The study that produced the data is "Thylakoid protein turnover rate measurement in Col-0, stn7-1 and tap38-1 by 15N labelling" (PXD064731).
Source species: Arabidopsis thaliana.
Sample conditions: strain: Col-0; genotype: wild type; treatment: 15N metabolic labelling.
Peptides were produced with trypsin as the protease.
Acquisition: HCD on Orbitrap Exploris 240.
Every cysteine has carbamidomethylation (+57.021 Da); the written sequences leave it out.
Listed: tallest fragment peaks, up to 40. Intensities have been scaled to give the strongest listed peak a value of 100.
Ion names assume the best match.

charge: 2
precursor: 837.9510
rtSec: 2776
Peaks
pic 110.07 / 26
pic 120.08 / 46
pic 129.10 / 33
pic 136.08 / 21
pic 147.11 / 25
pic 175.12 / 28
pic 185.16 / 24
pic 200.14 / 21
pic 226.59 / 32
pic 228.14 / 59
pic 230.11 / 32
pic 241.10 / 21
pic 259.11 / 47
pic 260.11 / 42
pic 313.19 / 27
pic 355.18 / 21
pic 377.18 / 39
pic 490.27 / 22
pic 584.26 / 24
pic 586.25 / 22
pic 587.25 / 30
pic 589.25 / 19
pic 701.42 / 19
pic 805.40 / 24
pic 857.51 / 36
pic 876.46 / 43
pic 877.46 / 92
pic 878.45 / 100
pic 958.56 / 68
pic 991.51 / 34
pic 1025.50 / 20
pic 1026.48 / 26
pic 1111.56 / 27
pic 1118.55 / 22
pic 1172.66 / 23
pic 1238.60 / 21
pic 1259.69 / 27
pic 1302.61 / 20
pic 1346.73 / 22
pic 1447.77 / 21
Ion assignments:
y1 147.11
y7 701.42
y9 857.51
y10 958.56
y12 1172.66
y13 1259.69
y14 1346.73
y15 1447.77
b2 228.14
y1-H2O 129.10
a2 200.14
int IAGA 313.19
Likeliest peptide: INTSSDVTGVEIAGALK
How sure: 99%
Calculated monoisotopic mass: 1673.8836 Da | Intensity explained: 29% | Backbone bonds with an ion: 8 of 16 | Neutral mass: 1673.887 Da